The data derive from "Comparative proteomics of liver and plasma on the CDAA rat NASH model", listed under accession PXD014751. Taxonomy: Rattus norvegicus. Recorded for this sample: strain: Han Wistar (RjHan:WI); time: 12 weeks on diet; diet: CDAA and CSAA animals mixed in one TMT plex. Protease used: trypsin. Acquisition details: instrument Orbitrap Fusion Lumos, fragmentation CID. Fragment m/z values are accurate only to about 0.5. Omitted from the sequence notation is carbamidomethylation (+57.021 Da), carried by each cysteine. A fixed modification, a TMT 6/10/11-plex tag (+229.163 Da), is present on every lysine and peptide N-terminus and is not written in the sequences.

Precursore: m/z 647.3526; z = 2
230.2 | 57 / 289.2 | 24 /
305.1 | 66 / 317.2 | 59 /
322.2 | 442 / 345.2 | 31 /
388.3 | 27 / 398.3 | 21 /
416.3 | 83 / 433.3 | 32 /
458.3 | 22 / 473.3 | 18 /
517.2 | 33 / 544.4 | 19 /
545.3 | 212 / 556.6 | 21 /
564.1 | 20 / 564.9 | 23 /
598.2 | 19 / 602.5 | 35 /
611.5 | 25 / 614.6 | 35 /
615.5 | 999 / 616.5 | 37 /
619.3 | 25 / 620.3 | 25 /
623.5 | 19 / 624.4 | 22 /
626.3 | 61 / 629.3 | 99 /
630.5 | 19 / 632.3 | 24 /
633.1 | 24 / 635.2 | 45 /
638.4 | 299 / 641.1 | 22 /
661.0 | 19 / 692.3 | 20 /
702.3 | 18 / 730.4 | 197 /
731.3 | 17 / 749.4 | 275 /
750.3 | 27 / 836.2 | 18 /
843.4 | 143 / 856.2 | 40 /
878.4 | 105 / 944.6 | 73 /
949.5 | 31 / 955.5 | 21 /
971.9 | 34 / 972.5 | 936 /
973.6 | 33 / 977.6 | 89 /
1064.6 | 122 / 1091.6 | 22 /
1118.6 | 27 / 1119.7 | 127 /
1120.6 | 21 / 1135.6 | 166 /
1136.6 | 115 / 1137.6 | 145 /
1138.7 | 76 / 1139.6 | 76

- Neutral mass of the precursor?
  1292.691 Da, the result of (m/z minus 1.00728) times 2.

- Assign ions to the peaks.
  a1 at 289.2, y2-NH3 at 305.1, b1 at 317.2, y2 at 322.2, a2 at 388.3, b2-H2O at 398.3, b2 at 416.3, y3-H2O at 433.3, b3 at 545.3, b4 at 602.5, precursor-H2O++ at 638.4, y5 at 692.3, b5 at 730.4, b5 isotope at 731.3, y6 at 749.4, y6 isotope at 750.3, b6 at 843.4, y7 at 878.4, b7-NH3 at 955.5, b7 at 972.5, b7 isotope at 973.6, y8 at 977.6, a8 at 1091.6, b8 at 1119.7, b8 isotope at 1120.6

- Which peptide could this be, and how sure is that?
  {"SVEGQLEFR": 0.99}

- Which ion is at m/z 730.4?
  m/z 730.4 corresponds to b5, i.e. the first 5 residues (SVEGQ), charge 1+.

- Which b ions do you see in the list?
  b1, b2, b3, b4, b5, b6, b7 and b8.

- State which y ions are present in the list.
  y2, y5, y6, y7 and y8.